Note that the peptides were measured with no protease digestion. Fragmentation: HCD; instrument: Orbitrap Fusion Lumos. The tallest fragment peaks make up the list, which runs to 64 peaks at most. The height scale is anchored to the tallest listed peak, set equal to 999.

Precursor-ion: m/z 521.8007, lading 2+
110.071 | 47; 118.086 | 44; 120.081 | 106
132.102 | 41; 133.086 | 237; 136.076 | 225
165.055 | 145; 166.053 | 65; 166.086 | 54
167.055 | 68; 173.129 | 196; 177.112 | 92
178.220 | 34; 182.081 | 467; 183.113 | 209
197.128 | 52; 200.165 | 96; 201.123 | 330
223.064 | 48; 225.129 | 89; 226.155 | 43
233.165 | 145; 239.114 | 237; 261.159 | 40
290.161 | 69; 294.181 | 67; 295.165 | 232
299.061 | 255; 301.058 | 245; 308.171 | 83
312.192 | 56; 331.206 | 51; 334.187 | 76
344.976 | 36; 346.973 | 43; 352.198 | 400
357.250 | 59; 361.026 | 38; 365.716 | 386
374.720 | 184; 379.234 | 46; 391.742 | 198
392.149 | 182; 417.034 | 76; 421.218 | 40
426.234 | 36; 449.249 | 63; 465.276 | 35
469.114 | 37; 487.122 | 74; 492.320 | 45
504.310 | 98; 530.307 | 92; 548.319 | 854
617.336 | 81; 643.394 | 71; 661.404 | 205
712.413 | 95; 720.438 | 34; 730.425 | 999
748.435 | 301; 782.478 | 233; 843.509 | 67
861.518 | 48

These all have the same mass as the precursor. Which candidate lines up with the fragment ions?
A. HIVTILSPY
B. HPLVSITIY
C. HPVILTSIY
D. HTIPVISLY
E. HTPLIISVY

D, sequence HTIPVISLY.

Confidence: 99%
Explained peaks:
ion	m/z
b7-H2O	730.425
b5	548.319
y1	182.081
b3	352.198
b7-H2O^2+	365.716
int IS	201.123
b7	748.435
b2	239.114
y2	295.165
imm Y	136.076
int IS-H2O	183.113
b6	661.404
int IS-CO	173.129
b7^2+	374.720
b5-H2O	530.307
b4^2+	225.129
b3-H2O	334.187
b6-H2O	643.394
int TIP-H2O	294.181
b8-H2O	843.509
b4	449.249
int TIP	312.192
int PV	197.128
b6^2+	331.206
b8	861.518
imm H	110.071
a7	720.438